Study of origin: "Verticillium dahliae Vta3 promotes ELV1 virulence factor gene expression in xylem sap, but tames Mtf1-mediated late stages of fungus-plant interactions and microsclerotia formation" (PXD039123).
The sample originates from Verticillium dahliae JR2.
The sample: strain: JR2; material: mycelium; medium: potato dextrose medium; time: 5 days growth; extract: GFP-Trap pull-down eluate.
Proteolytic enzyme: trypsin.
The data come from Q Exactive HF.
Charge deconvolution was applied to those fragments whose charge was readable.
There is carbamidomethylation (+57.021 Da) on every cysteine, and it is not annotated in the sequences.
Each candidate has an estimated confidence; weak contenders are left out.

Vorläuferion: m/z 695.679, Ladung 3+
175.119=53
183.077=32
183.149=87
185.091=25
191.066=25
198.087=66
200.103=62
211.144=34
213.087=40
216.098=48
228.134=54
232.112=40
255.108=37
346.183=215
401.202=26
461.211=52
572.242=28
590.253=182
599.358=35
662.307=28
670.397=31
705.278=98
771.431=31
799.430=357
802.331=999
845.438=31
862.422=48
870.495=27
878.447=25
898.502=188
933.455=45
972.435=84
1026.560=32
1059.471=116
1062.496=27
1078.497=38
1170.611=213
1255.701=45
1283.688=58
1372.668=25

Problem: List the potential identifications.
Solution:
1. VTRLEAEVQSGLPDEDGNR (very high, 99%)

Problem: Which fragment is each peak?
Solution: y7 (802.331), b7 (799.430), y3 (346.183), b11 (1170.611), b8 (898.502), y5 (590.253), y10 (1059.471), y6 (705.278), internal LP-28 (183.149), y9 (972.435), internal QS-18 (198.087), b12 (1283.688), internal VQ (228.134), y1 (175.119), y4 (461.211), internal QS (216.098), a12 (1255.701), internal PD (213.087), b5 (599.358), internal LP (211.144), b9 (1026.560), a7 (771.431), y5-18 (572.242), internal PD-28 (185.091)